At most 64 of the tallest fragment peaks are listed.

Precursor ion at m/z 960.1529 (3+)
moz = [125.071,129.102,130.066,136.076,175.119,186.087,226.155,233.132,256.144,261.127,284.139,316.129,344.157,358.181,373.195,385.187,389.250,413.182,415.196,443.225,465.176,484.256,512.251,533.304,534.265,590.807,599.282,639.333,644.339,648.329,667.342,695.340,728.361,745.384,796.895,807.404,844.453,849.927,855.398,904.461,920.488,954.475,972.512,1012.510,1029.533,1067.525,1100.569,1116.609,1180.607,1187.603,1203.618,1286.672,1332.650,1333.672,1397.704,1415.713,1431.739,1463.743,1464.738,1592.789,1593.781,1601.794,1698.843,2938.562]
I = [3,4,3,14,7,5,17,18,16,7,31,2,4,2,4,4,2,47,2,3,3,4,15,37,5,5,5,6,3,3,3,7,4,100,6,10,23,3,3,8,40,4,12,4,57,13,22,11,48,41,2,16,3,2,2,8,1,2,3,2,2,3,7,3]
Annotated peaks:
ion	m/z
y1 +R	175.119
y3 +TL	389.250
y5 +GS	533.304
y6 +D	648.329
y7 +P	745.384
y7^2	373.195
y8 +V	844.453
y9 +Q	972.512
y10 +G	1029.533
y11 +A	1100.569
y12 +S	1187.603
y13 +V	1286.672
y14 +E	1415.713
y15 +W	1601.794
y16 +P	1698.843
y16^2	849.927
b2 +M(ox)L	261.127
b3 +P	358.181
b8	904.461
b9 +Y	1067.525
b9^2	534.265
b10 +L	1180.607
b10^2	590.807
b11^2 +P	639.333
b12 +W	1463.743
b13 +E	1592.789
b13^2	796.895
y7-NH3	728.361
y10-NH3	1012.510
y14-H2O	1397.704
b10-CH4SO	1116.609
a2	233.132
parent-NH3^3	954.475
internal GQ	186.087
internal PK	226.155
internal PW-CO	256.144
internal PW	284.139
internal WE	316.129
internal SAGQ	344.157
internal PWE	413.182
internal WEV	415.196
internal PWEV	512.251
internal PWEVS	599.282
internal PKPGTY	644.339
internal PGTYYL	695.340
Y immonium	136.076
b12 isotope	1464.738
b13 isotope	1593.781
Best hit: M(ox)LPKPGTYYLPWEVSAGQVPDGSTLR
Estimated confidence: 0.99
Molecular formula: C131H200N32O39S; Share of listed intensity explained: 88%; Bonds covered: 18 of 25; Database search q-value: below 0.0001; Protein: CST complex subunit TEN1 (TEN1, Q86WV5); Neutral mass: 2877.437 Da; Order not fixed by the main ion series: M1-L2, K4-Y8, G22-S23, T24-L25

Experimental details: Material from Homo sapiens was analysed. Conditions of this sample: strain: MDA-MB-231; material: cell lysate; extract: RNA pull-down with biotinylated antisense probe, on-bead tryptic digest. Protein cleavage by trypsin. Measured on Orbitrap Exploris 480 (HCD).